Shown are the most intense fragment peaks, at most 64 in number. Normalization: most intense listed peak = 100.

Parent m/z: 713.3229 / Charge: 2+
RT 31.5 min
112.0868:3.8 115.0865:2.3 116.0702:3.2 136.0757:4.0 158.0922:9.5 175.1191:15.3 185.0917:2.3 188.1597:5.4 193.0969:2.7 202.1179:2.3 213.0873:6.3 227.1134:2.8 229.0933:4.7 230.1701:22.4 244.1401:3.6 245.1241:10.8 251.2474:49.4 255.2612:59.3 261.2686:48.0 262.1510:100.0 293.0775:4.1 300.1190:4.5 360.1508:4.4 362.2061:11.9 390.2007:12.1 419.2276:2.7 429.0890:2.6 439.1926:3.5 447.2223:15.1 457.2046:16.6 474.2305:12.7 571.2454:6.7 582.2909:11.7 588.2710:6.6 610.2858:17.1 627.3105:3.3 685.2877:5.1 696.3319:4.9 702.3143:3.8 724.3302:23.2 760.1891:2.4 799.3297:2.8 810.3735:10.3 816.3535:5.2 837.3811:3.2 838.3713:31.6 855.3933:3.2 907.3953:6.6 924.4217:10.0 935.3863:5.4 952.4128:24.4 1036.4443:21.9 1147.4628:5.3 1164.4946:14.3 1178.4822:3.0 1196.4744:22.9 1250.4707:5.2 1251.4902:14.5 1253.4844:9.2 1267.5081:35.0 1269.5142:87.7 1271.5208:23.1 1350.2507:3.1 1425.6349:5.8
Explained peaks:
| m/z | ion |
|---|---|
| 262.1510 | y2 |
| 838.3713 | b5 |
| 952.4128 | b6 |
| 724.3302 | b4 |
| 230.1701 | whole tag |
| 1036.4443 | y9 |
| 610.2858 | b3 |
| 457.2046 | y4-NH3 |
| 175.1191 | y1 |
| 447.2223 | b2 |
| 1164.4946 | b8 |
| 474.2305 | y4 |
| 390.2007 | b1 |
| 362.2061 | a1 |
| 582.2909 | a3 |
| 245.1241 | y2-NH3 |
| 810.3735 | a5 |
| 924.4217 | a6 |
| 158.0922 | y1-NH3 |
| 571.2454 | y5-NH3 |
| 588.2710 | y5 |
| 213.0873 | internal-PD |
| 1425.6349 | precursor |
| 935.3863 | b6-NH3 |
| 1147.4628 | b8-NH3 |
| 816.3535 | y7 |
| 685.2877 | y6-NH3 |
| 696.3319 | a4 |
| 229.0933 | internal-NN |
| 300.1190 | internal-PDS |
| 360.1508 | y3-NH3 |
| 136.0757 | imm. Y |
| 702.3143 | y6 |
| 112.0868 | imm. R-NH3 |
| 244.1401 | y2-H2O |
| 799.3297 | y7-NH3 |
| 419.2276 | a2 |
| 185.0917 | internal-PD-CO |
Ranked matches:
* (+229.16)-C(+57.02)GYNNNPDSR | near certain
Mods: a TMT 6/10/11-plex tag on the N-terminus and carbamidomethylation on C1
Formula: C54[13C]4H89N18[15N]O21S
Theoretical neutral mass: 1424.6306 Da
Bonds covered: 8 of 9
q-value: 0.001
Source protein: Sulfhydryl light chain (MGAL_10B060016, A0A8B6FY03)
Residues: 52-61
Residues the ladder does not order: P7-D8

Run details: The sample was taken from Mytilus galloprovincialis. Sample details: run type: fraction series; material: gills; mixed conditions: control, solvent control (acetone) and TDCPP 10 µg/L at 7 and 28 days; extract: high pH reversed-phase peptide fraction; fraction: fraction 2. Protein digestion was performed with trypsin. The experiment used LTQ Orbitrap Elite as its mass spectrometer.